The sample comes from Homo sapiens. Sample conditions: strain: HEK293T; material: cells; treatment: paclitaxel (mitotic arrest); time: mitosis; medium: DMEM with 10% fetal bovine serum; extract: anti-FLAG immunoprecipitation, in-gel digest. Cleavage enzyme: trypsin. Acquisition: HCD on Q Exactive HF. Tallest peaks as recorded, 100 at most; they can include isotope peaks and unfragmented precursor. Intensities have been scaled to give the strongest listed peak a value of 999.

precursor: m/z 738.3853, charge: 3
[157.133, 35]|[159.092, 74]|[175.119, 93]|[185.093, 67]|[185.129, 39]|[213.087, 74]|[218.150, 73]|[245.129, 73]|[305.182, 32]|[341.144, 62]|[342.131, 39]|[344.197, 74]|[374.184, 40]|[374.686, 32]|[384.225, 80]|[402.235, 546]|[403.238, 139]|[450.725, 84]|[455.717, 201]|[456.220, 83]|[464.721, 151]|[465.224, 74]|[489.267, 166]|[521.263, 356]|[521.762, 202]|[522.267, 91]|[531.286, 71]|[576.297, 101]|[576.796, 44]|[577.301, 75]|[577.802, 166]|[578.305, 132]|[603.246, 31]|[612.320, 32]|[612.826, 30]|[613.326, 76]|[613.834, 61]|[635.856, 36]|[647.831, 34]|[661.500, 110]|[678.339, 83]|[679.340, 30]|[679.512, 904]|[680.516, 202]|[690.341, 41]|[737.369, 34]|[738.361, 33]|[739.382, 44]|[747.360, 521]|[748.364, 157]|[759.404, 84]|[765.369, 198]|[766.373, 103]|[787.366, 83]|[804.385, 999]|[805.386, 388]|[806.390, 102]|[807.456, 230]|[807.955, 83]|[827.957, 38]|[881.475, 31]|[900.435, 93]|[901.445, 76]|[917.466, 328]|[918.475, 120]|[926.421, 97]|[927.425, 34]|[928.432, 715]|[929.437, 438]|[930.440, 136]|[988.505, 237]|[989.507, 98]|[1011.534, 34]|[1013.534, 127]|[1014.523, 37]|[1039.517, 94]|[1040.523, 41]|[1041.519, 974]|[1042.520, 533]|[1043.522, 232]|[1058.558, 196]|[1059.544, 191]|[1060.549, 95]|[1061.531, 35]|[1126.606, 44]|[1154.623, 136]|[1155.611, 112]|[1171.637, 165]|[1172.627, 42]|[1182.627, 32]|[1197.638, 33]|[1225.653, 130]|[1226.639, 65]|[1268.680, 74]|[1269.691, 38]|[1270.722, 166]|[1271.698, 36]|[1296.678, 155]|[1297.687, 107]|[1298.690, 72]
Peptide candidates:
1) M[+57.0215]RYVASYLLAALGGNSSPSAK (35%)
2) [+57.0215]-MRYVASYLLAALGGNSSPSAK (25%)
Too few site-determining ions to place the modification firmly.
Neutral mass: 2212.134 Da
Ion assignments for the leading candidate: 218.150 y2+ | 305.182 y3+ | 402.235 y4+ | 489.267 y5+ | 576.297 y6+ | 690.341 y7+ | 747.360 y8+ | 374.184 y8++ | 804.385 y9+ | 917.466 y10+ | 988.505 y11+ | 1059.544 y12+ | 678.339 b5+ | 765.369 b6+ | 928.432 b7+ | 464.721 b7++ | 1041.519 b8+ | 521.263 b8++ | 577.802 b9++ | 613.326 b10++ | 1296.678 b11+ | 384.225 y4-H2O+ | 787.366 y9-NH3+ | 900.435 y10-NH3+ | 450.725 y10-NH3++ | 1155.611 y13-NH3+ | 1268.680 y14-NH3+ | 759.404 y16-H2O++ | 455.717 b7-H2O++ | 157.133 LA-CO internal | 185.093 SP internal | 185.129 LA internal | 374.686 y8++ M+1 | 403.238 y4+ M+1 | 456.220 b7-H2O++ M+1 | 465.224 b7++ M+1 | 521.762 b8++ M+1 | 522.267 b8++ M+2 | 577.301 y6+ M+1 | 578.305 b9++ M+1 | 679.340 b5+ M+1 | 748.364 y8+ M+1 | 766.373 b6+ M+1 | 805.386 y9+ M+1 | 806.390 y9+ M+2 | 901.445 y10-NH3+ M+1 | 918.475 y10+ M+1 | 929.437 b7+ M+1 | 930.440 b7+ M+2 | 989.507 y11+ M+1 | 1042.520 b8+ M+1 | 1043.522 b8+ M+2 | 1060.549 y12+ M+1 | 1269.691 y14-NH3+ M+1 | 1297.687 b11+ M+1 | 1298.690 b11+ M+2